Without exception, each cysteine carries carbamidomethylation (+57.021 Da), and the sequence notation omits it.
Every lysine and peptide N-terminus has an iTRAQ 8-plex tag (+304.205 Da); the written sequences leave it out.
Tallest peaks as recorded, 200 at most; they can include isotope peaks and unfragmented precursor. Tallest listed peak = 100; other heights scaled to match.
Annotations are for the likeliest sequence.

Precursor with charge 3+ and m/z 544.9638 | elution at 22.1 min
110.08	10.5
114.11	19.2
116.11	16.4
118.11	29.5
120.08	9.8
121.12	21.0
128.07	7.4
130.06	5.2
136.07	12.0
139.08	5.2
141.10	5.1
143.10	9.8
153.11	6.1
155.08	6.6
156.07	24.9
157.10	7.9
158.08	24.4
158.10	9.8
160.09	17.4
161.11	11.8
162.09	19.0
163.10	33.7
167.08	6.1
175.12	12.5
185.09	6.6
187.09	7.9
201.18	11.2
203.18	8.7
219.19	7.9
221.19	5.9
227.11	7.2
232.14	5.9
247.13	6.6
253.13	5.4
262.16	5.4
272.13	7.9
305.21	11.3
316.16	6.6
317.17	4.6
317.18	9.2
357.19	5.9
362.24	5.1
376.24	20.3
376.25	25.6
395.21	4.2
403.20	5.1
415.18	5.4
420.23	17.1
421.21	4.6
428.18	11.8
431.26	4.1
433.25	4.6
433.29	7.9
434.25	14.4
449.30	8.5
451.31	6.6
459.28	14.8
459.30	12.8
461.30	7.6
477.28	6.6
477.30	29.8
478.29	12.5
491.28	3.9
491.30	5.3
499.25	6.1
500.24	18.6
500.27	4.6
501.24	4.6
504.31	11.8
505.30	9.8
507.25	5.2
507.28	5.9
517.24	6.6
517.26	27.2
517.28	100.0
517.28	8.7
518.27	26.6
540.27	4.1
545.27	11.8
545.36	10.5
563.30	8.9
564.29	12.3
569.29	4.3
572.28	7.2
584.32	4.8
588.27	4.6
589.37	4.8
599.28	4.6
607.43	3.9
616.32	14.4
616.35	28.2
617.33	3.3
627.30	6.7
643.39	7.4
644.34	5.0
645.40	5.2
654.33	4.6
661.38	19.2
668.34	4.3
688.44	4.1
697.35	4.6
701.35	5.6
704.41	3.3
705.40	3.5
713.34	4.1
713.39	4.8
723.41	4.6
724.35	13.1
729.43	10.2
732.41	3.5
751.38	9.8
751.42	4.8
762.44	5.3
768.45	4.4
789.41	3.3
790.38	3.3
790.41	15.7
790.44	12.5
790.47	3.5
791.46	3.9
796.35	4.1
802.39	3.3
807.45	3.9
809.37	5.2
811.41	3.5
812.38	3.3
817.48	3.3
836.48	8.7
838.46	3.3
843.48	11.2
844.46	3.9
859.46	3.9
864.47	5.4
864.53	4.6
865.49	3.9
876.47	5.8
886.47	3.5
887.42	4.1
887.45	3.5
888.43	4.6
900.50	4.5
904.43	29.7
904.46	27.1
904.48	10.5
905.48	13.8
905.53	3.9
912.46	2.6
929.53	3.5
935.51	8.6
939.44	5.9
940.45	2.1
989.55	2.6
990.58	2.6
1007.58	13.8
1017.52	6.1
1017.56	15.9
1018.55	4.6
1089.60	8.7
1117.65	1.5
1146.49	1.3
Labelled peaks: 175.12 y1; 420.23 y4; 517.28 y5; 616.35 y6; 729.43 y7; 843.48 y8; 376.25 b1; 477.30 b2; 661.38 b4; 790.44 b5; 904.46 b6; 1017.56 b7; 158.10 y1-NH3; 316.16 y3-NH3; 403.20 y4-NH3; 500.24 y5-NH3; 459.28 b2-H2O; 643.39 b4-H2O; 886.47 b6-H2O; 887.45 b6-NH3; 449.30 a2; 415.18 int TPSE; 114.11 tag reporter; 116.11 tag reporter; 118.11 tag reporter; 121.12 tag reporter; 501.24 y5-NH3 isotope
Putative IDs:
1. ATPSENLVPSSAR (0.99)
Calculated mass: 1631.8786 Da | Precursor error: -5.5 ppm | Share of listed intensity explained: 32% | Backbone bonds with an ion: 9 of 12 | Protein's organism: Felis catus | Precursor neutral mass: 1631.870 Da

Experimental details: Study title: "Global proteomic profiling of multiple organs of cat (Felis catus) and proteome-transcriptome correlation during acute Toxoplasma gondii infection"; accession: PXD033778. Taxon: Felis catus. Experimental condition: time: 7 days post-infection. Digestion: trypsin. Spectrometer: TripleTOF 5600.